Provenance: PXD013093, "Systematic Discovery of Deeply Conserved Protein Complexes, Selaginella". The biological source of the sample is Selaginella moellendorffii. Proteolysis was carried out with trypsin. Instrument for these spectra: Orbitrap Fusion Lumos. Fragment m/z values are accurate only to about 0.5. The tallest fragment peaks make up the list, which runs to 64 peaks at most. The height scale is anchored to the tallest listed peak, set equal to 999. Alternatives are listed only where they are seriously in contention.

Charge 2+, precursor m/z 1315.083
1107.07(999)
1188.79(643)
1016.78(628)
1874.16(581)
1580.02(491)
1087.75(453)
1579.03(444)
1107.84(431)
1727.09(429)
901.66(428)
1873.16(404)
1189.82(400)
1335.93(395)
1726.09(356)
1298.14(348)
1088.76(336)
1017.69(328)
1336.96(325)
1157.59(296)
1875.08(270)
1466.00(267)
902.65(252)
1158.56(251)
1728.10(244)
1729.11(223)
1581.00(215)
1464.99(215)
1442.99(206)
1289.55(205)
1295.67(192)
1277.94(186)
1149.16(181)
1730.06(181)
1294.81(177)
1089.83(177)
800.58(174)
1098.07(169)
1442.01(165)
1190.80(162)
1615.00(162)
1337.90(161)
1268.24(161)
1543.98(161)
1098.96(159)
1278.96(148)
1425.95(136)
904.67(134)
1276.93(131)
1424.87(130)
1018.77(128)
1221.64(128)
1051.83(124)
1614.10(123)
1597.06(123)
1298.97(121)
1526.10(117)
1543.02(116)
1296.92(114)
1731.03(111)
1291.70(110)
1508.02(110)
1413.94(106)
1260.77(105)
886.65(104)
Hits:
1) GMQTPLEFFNEFTADTGNTSYMK (90%)
Modifications: none | Molecular formula: C116H169N27O39S2 | Share of listed intensity explained: 56% | Backbone bonds with an ion: 10 of 22 | Observed mass: 2628.151 Da | Residues whose order the peaks leave open: G1-E7, G17-K23
What each peak is: 800.58 y7, 886.65 b8-H2O, 901.66 y8, 902.65 y8 13C, 904.67 b8, 1016.78 y9, 1017.69 y9 13C, 1051.83 b9, 1087.75 y10, 1088.76 y10 13C, 1188.79 y11, 1189.82 y11 13C, 1276.93 b11-H2O, 1277.94 b11-NH3 or y22-H2O^2, 1294.81 b11, 1335.93 y12, 1336.96 y12 13C, 1413.94 a12, 1424.87 b12-NH3, 1425.95 b12-NH3 13C, 1442.01 b12, 1464.99 y13, 1543.02 b13, 1579.03 y14, 1580.02 y14 13C, 1597.06 b14-NH3, 1614.10 b14, 1726.09 y15, 1727.09 y15 13C, 1873.16 y16, 1874.16 y16 13C